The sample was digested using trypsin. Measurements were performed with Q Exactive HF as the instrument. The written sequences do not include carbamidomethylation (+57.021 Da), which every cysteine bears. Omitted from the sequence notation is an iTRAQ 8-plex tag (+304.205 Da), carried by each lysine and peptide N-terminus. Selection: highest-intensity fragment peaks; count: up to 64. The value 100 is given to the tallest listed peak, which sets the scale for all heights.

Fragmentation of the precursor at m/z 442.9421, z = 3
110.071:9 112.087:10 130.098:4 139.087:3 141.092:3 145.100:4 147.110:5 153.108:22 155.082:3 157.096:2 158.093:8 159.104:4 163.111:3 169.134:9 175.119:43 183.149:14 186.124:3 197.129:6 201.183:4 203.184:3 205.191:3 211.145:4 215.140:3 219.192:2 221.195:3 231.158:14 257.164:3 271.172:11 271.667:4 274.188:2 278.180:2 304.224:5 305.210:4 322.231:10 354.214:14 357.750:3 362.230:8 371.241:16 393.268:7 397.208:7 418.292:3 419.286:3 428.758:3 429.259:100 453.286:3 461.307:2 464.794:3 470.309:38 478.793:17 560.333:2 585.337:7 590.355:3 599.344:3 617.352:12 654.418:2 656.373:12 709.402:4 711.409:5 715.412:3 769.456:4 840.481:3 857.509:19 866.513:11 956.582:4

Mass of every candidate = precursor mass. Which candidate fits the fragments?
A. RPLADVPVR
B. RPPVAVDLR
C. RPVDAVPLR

A.

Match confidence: 0.99
Fragment annotation:
y1+ 175.119
y2+ 274.188
y3+ 371.241
y3++ 186.124
y4+ 470.309
y5+ 585.337
y6+ 656.373
y7+ 769.456
y8+ 866.513
b1+ 461.307
b1++ 231.158
b5+ 857.509
b5++ 429.259
b6+ 956.582
b6++ 478.793
y1-NH3+ 158.093
y2-NH3+ 257.164
y3-NH3+ 354.214
y4-NH3+ 453.286
b2-NH3++ 271.172
b3-NH3+ 654.418
b5-NH3+ 840.481
VP-CO internal 169.134
PL-CO internal 183.149
VP internal 197.129
PL internal 211.145
PLAD internal 397.208
Imm-R-NH3 112.087